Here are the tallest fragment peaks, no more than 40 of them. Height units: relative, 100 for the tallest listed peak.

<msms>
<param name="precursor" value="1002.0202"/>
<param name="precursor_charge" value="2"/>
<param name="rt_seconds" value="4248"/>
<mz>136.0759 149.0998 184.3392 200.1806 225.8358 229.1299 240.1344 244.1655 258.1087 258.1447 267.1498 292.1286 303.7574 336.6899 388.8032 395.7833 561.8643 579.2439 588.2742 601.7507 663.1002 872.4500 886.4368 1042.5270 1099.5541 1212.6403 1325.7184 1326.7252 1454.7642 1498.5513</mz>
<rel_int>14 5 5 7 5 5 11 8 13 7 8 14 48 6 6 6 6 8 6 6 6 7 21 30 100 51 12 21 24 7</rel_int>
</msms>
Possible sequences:
#1 VASYQELLGGVFYQSVSR (prob. 0.90)
Molecular formula: C91H139N23O28
Calculated mass: 2002.0160 Da
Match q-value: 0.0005
Measured neutral mass: 2002.026 Da
Annotation: 136.08 [immonium Y] | 240.13 [b3-H2O] | 258.11 [internal QE] | 258.14 [b3] | 292.13 [internal YQ] | 886.44 [y7] | 1042.53 [y9] | 1099.55 [y10] | 1212.64 [y11] | 1325.72 [y12] | 1454.76 [y13]

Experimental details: The sample was sourced from Equus caballus. Recorded for this sample: material: dental pulp of cheek tooth; extract: guanidine hydrochloride extract. Peptides were generated by digestion with trypsin. The mass spectrometer used for acquisition was Q Exactive HF.